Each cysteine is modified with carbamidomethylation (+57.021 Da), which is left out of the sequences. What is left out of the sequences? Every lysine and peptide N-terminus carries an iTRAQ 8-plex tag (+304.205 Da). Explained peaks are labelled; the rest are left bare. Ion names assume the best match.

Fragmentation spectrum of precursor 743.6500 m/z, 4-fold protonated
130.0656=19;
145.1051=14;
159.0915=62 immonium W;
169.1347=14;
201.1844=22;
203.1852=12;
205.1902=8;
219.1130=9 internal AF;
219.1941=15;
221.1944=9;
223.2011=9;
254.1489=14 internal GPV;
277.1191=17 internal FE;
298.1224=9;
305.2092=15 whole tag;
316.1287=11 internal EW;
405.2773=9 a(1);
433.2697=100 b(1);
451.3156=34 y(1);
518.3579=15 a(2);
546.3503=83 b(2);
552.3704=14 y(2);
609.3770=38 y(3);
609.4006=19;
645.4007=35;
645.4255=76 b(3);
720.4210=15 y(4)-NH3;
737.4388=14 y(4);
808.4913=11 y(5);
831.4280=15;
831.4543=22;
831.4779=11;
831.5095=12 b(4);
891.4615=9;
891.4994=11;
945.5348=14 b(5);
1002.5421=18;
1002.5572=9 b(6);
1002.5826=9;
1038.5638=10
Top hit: QIVWNGPVGVFEWEAFAQGTK (firm, 99%)
Mods: only the fixed ones
Molecular formula: C126[13C]14H207N33[15N]2O36
Share of listed intensity explained: 66%
Residues whose order the peaks leave open: P7-F16

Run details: The origin of the sample is Felis catus. Recorded for this sample: time: 7 days post-infection. Enzyme: trypsin. Data were collected on TripleTOF 5600.